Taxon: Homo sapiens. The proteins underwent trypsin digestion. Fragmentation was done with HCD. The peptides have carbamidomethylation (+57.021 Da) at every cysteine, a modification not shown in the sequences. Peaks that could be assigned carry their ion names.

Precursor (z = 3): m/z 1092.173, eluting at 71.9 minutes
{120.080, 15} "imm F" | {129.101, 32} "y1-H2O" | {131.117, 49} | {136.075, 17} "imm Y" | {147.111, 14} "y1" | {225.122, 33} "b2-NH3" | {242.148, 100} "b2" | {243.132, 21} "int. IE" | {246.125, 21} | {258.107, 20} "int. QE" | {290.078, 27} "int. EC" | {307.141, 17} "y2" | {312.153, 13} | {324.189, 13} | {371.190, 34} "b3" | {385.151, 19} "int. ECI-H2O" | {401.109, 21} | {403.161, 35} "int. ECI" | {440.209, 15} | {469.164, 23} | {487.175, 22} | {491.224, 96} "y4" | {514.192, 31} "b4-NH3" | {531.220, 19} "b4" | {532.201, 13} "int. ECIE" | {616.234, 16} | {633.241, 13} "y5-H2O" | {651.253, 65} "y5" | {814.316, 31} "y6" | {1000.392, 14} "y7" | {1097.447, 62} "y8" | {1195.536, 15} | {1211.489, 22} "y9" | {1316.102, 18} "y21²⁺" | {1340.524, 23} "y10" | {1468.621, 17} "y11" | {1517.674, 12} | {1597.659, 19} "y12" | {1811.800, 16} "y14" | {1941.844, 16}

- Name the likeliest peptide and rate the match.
  #1 LQECIELFTTVETLEKENPWYCPSCK (confidence 0.99)

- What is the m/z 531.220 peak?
  The annotation at m/z 531.220 is b4, which stands for the first 4 residues (LQEC), charge 1+.